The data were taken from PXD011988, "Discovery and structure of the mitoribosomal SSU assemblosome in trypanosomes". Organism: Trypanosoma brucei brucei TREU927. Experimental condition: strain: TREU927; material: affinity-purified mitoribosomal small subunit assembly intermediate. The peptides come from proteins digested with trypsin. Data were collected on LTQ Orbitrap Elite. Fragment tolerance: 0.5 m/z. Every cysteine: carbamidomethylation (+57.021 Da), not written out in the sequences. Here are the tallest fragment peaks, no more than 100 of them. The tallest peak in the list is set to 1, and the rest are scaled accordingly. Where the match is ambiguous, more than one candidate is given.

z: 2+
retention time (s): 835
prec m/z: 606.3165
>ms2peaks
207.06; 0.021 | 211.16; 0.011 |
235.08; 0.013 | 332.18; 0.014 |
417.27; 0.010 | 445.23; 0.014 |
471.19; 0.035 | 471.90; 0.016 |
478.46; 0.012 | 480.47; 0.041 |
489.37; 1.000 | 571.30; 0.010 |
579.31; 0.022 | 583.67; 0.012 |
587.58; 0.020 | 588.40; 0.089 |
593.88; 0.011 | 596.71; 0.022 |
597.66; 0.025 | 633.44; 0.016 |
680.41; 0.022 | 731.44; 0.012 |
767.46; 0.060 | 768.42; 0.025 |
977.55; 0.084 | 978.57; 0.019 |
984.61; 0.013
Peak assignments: 579.31 is y5; 680.41 is y6; 767.46 is y7; 977.55 is y9; 489.37 is y9^2; 332.18 is b3; 445.23 is b4; 480.47 is y9-H2O^2; 207.06 is a2; 768.42 is y7+i; 978.57 is y9+i
Best hit: AYPISTTTTTR
Conf.: 99%
Mods: none
Elemental formula: C52H86N14O19
Theoretical neutral mass: 1210.6194 Da
From protein: Uncharacterized protein (Tb05.1P6.750, Q57ZP8)
Protein positions: 410-420
Species: Trypanosoma brucei
Measured neutral mass: 1210.618 Da